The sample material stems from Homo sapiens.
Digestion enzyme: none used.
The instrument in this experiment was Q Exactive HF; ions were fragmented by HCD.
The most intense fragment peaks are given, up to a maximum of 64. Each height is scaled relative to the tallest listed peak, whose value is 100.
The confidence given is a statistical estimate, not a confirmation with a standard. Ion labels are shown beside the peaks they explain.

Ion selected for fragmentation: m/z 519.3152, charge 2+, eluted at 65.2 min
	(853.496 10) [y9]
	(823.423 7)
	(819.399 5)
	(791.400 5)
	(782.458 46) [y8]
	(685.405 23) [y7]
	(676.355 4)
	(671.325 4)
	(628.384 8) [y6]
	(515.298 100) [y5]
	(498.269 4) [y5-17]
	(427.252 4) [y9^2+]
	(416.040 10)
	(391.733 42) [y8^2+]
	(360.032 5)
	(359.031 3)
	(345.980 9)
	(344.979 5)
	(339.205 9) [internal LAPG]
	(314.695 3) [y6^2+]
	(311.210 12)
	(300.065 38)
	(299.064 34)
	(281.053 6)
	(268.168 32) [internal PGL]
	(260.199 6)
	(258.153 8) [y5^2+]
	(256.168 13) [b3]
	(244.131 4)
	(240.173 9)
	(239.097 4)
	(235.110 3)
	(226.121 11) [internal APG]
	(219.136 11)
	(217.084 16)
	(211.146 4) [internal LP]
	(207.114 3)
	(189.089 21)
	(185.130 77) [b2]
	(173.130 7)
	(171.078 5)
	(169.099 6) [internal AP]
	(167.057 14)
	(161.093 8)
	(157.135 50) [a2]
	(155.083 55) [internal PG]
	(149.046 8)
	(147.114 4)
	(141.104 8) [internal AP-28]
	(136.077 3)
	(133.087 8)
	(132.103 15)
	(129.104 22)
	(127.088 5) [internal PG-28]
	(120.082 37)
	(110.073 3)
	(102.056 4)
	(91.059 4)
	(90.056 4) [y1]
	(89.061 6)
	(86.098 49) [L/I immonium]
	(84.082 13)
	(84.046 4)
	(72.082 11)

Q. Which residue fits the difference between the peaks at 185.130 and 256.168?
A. The interval measures 71.038 and matches alanine (A), residue mass 71.037.

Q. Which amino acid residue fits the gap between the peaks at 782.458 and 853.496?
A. The spacing comes out at 71.038. That corresponds to alanine (A), residue mass 71.037.

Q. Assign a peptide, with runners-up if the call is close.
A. ALAPGLPTARA
Assignment confidence: 99%

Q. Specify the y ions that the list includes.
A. y1, y5, y6, y7, y8 and y9.

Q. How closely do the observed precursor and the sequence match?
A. The theoretical m/z is 519.3087, which gives an error of +12.4 ppm.